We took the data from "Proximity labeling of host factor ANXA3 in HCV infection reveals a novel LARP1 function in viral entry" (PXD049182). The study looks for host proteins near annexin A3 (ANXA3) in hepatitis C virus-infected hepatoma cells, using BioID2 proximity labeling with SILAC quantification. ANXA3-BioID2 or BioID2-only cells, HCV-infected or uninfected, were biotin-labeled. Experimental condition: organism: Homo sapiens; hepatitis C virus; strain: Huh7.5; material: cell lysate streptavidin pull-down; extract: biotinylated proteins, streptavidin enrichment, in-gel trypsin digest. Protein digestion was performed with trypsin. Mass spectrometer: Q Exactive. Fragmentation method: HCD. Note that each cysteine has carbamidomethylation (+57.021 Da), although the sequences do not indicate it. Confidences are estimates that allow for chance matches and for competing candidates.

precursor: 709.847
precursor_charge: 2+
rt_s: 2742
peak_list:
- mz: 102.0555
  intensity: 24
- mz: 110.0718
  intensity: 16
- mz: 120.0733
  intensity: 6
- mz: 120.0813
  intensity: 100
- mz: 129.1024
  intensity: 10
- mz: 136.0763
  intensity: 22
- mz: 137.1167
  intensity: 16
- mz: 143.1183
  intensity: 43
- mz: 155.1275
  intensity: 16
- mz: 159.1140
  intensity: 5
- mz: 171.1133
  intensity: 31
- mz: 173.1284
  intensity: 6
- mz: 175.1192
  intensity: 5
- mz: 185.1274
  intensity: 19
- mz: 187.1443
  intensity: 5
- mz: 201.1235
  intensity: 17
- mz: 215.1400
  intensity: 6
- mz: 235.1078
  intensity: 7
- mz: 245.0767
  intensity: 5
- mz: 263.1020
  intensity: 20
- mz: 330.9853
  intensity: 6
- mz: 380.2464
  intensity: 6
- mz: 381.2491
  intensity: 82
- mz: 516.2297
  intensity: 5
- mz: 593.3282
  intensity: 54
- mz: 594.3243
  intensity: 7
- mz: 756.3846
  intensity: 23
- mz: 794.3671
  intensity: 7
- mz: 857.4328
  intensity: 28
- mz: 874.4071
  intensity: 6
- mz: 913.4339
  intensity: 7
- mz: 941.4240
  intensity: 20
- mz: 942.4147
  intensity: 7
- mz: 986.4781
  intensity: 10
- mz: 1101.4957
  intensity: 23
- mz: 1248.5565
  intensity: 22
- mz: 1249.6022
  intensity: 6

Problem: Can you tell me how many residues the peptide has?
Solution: Peptide length = 12 residues.

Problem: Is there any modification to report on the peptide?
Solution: Yes. Present: a heavy SILAC label on R12.

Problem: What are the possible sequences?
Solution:
  AVFDETYPDPVR(+10.01) 99%

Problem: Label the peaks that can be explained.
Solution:
ion	m/z
y(1)	185.1274
y(3)	381.2491
y(5)	593.3282
y(6)	756.3846
y(7)	857.4328
y(8)	986.4781
y(9)	1101.4957
y(10)	1248.5565
b(2)	171.1133
a(2)	143.1183
int FD-CO	235.1078
int DE	245.0767
int FD	263.1020
imm. E	102.0555
imm. F	120.0813
imm. Y	136.0763

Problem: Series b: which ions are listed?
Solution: b2.